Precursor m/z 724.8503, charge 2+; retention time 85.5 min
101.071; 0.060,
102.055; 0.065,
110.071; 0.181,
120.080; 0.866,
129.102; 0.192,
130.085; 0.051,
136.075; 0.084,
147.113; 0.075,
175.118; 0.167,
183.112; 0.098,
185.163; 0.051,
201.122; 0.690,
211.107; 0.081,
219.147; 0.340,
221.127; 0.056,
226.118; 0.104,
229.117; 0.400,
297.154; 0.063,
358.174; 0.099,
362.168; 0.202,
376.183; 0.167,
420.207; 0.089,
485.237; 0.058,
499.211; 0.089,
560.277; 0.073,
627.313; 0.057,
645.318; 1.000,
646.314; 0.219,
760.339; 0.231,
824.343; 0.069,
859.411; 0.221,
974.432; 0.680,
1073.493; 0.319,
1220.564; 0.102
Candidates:
  EVFVDVDPQASDK [0.99]
Precursor mass error: +2.0 ppm | Explained intensity: 81% | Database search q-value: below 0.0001 | Source protein: Protein arginine methyltransferase NDUFAF7, mitochondrial (Ndufaf7, Q9CWG8) | Protein positions: 230-242 | Neutral mass: 1447.686 Da | Stretches of unproven order: E1-V2, P8-Q9, A10-D12
Labelled peaks: y1 (147.11); y4 (420.21); y6 (645.32); y7 (760.34); y8 (859.41); y9 (974.43); y10 (1073.49); y11 (1220.56); b2 (229.12); b3 (376.18); y1-H2O (129.10); y1-NH3 (130.09); y6-H2O (627.31); b2-H2O (211.11); b3-H2O (358.17); a1 (102.06); a2 (201.12); int. PQ (226.12); int. PQA (297.15); int. FVD (362.17); int. PQASD (499.21); Q immonium (101.07); F immonium (120.08)

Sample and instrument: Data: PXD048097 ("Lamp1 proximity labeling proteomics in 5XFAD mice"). Sample source (organism): Mus musculus. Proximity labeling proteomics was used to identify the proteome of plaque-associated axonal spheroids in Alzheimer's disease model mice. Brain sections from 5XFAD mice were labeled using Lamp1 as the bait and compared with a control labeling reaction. Digestion of the proteins employed trypsin. Note that the data were acquired on Q Exactive with HCD fragmentation.